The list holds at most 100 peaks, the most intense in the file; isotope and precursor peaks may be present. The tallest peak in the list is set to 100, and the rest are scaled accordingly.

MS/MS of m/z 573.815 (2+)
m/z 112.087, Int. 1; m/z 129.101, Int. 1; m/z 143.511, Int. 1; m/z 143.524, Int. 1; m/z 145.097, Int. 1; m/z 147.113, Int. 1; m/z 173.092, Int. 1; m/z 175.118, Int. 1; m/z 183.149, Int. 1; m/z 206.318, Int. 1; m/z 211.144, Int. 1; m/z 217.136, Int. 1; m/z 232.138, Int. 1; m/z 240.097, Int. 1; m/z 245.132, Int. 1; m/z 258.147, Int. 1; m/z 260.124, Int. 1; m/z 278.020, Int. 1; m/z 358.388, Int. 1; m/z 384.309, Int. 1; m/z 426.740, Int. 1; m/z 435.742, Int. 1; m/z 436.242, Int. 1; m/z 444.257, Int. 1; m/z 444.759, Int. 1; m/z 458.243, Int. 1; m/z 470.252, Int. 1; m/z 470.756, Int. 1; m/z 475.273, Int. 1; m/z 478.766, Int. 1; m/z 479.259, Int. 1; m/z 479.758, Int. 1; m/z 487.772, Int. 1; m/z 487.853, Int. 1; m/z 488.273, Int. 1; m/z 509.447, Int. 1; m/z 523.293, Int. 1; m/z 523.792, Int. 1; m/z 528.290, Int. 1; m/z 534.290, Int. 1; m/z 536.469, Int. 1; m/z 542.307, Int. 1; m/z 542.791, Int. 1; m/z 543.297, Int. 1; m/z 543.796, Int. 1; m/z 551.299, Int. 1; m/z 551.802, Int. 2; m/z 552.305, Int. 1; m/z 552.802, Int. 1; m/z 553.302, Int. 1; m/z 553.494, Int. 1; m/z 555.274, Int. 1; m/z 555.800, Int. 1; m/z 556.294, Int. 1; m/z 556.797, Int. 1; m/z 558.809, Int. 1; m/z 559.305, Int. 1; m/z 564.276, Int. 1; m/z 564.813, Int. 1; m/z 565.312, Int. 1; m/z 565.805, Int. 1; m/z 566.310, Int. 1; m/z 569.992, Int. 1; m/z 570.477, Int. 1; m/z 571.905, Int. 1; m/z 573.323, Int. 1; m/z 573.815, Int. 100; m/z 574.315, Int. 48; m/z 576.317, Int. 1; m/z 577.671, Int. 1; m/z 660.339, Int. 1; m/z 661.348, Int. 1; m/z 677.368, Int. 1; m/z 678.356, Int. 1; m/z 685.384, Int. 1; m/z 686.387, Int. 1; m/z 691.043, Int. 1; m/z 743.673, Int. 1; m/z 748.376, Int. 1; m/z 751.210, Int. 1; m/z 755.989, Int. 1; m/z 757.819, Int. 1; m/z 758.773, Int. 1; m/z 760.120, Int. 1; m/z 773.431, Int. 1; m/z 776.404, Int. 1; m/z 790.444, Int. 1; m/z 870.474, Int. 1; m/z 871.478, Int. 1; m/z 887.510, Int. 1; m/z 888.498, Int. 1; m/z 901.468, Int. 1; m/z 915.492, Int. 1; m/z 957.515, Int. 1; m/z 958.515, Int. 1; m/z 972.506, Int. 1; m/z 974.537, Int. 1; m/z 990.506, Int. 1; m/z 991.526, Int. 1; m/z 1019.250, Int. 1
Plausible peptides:
1) TASPLTTSRGR (99%)
PTMs: none; Molecular formula: C46H83N17O17; Bond coverage: 9 of 10; Neutral mass: 1145.615 Da
Marked peaks: 573.815: parent++, 574.315: parent++ isotope, 564.813: parent-H2O++, 487.772: y9++, 444.257: y8++, 565.312: parent-H2O++ isotope, 444.759: y8++ isotope, 435.742: y8-NH3++, 479.259: y9-NH3++, 488.273: y9++ isotope, 173.092: b2, 870.474: y8-NH3, 887.510: y8, 260.124: b3, 523.293: y10++, 470.252: b5, 479.758: y9-NH3++ isotope, 660.339: y6-NH3, 436.242: y8-NH3++ isotope, 145.097: a2, 175.118: y1, 677.368: y6, 232.138: y2, 972.506: b10, 871.478: y8-NH3 isotope, 576.317: y5, 957.515: y9-NH3, 773.431: y7-NH3, 523.792: y10++ isotope, 974.537: y9, 790.444: y7, 915.492: b9, 958.515: y9-NH3 isotope, 661.348: y6-NH3 isotope, 478.766: y9-H2O++, 475.273: y4, 112.087: imm R-NH3, 458.243: b9++, 183.149: internal PL-CO, 211.144: internal PL

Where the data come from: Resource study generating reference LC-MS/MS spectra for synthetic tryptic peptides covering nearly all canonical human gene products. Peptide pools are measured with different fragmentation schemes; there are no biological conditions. Conditions of this sample: run type: standard. Precursor fragmentation: HCD. Origin: chemical peptide synthesis.